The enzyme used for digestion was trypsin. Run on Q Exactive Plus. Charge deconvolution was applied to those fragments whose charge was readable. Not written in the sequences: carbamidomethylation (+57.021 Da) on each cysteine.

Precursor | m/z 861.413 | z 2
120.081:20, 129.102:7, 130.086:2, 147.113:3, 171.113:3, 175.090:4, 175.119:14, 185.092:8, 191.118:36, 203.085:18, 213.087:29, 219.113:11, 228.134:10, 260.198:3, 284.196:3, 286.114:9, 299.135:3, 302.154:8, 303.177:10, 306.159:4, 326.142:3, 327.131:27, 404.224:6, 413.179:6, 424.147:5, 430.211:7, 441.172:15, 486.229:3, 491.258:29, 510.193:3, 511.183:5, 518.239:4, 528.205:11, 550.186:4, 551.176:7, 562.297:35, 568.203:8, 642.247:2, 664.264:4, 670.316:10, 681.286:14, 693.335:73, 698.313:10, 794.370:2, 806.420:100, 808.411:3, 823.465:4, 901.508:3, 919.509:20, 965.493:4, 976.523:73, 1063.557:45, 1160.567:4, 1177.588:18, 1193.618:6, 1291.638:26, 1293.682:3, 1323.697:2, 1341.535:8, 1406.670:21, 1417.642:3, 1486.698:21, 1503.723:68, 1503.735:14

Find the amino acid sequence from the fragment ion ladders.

The neutral mass calculated from the precursor m/z 861.413 and charge 2+ is 1720.811 Da.

The y ions, taken from the C-terminus, build up from water plus a proton (19.018):
y1 175.119: +156.101 = R
y? 303.177: +128.058 = tentatively Q, or A + G, order unknown
y? 404.224: +101.047 = T
y? 491.258: +87.034 = S
y? 562.297: +71.039 = A
y? 693.335: +131.038 = M
y? 806.420: +113.085 = L/I
y? 919.509: +113.089 = L/I
y? 976.523: +57.014 = G
y? 1063.557: +87.034 = S
y? 1291.638: +228.081 = tentatively M + P, or N + N, order unknown
y? 1406.670: +115.032 = D
y? 1503.723: +97.053 = P
From the last y ion to the whole peptide (MH+): 218.10 = tentatively A + F, order unknown

That gives <gap 218.10>PD<gap 228.081>SGLLMAST<gap 128.058>R; these steps do not settle the rest. L stands for leucine or isoleucine, which have the same mass.

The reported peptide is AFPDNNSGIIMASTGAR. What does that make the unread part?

218.10: AF, 218.106 by calculation
228.081: NN, 228.086 by calculation
128.058: GA, 128.059 by calculation
Peptide mass: 1720.820 Da (calculated).

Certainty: 0.99
Matched peaks: y1 175.119, y3 303.177, y4 404.224, y5 491.258, y6 562.297, y7 693.335, y8 806.420, y9 919.509, y10 976.523, y11 1063.557, y13 1291.638, y14 1406.670, y15 1503.723, b2 219.113, y12-NH3 1160.567, y15-NH3 1486.698, b4-H2O 413.179, b5-NH3 528.205, b6-NH3 642.247, a2 191.118, internal GI 171.113, internal MA-CO 175.090, internal PD-CO 185.092, internal MA 203.085, internal PD 213.087, internal GII 284.196, internal PDN 327.131, internal PDNN 441.172, imm F 120.081